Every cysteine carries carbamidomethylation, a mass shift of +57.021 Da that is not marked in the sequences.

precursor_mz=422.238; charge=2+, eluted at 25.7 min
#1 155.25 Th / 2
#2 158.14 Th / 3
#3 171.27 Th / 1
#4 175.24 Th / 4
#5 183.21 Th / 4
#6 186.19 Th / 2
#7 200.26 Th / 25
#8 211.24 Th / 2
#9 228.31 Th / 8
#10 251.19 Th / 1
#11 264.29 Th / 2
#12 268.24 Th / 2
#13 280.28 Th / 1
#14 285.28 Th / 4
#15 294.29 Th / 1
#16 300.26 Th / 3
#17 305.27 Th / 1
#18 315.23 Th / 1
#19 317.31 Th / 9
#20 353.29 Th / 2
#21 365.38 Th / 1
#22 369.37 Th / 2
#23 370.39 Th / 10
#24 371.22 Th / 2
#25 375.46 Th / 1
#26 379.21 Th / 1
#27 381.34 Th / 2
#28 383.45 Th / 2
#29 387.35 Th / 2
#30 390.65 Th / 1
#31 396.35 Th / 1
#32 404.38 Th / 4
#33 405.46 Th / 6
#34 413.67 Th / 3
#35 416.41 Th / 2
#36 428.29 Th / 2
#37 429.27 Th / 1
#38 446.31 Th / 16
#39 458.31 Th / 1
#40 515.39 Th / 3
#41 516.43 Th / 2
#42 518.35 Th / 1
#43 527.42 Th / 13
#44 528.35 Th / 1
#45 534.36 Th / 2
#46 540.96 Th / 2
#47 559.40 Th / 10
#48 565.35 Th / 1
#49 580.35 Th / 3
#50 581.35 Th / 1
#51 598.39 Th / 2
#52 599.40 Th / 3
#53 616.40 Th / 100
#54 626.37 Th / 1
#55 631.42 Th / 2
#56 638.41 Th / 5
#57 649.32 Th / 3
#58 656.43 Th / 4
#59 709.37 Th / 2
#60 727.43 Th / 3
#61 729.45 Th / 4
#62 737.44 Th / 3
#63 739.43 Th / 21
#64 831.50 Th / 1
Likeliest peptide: NLGIEAAR
How sure: high
Modifications: none
Chemical formula: C35H62N12O12
Calculated mass: 842.4610 Da
Intensity explained: 64%
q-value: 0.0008
Stretches of unproven order: none
Identified fragments:
- y1-NH3, 158.14
- y1, 175.24
- a2, 200.26
- b2, 228.31
- b3, 285.28
- y3-NH3, 300.26
- y3, 317.31
- a4, 370.39
- y4, 446.31
- b5, 527.42
- b5 M+1, 528.35
- y5, 559.40
- b6-H2O, 580.35
- y6-NH3, 599.40
- y6, 616.40
- y7, 729.45

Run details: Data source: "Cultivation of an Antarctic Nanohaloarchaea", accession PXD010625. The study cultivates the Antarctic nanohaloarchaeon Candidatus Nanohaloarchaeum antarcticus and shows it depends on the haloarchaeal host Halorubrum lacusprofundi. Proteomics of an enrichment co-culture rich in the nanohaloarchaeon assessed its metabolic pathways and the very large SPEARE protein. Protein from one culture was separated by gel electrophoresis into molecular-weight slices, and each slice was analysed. Conditions of this sample: run type: fraction series; organism: Candidatus Nanohaloarchaeum antarcticus with Halorubrum lacusprofundi (enrichment co-culture); material: cells (whole cell protein extract); extract: SDS-PAGE gel slice, in-gel trypsin digest; fraction: gel slice below 52 kDa. Cleaved with trypsin. Acquired on Orbitrap Fusion Lumos. Fragment tolerance: 0.5 m/z.